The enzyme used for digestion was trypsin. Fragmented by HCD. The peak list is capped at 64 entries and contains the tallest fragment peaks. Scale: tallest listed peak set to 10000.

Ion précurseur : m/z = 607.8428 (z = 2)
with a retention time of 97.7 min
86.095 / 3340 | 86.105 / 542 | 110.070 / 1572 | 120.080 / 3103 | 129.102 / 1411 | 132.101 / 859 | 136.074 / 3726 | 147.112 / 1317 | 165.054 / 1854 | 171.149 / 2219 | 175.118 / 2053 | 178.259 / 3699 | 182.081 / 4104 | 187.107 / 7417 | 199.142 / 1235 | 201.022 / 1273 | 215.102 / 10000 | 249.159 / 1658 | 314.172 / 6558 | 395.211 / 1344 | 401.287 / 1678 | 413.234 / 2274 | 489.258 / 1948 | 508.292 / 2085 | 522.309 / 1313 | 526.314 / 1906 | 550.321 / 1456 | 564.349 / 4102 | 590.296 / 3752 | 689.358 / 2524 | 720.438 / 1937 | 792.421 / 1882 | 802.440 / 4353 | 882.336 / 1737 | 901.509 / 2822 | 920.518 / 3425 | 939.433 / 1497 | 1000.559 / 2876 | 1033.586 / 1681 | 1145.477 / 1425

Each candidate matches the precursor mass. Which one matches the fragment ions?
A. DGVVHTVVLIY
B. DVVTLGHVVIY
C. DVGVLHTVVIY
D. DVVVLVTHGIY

Final answer: D, DVVVLVTHGIY.

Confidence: secure, 99%
Fragment matches:
- 182.08: y1 +Y
- 590.30: y5
- 689.36: y6 +V
- 802.44: y7 +L
- 901.51: y8 +V
- 1000.56: y9 +V
- 550.32: y10++ +V
- 215.10: b2 +DV
- 314.17: b3 +V
- 413.23: b4 +V
- 526.31: b5 +L
- 920.52: b9
- 1033.59: b10 +I
- 508.29: b10-H2O++
- 187.11: a2
- 171.15: internal VV-CO
- 199.14: internal VV
- 86.10: imm(L/I)
- 110.07: imm(H)
- 136.07: imm(Y)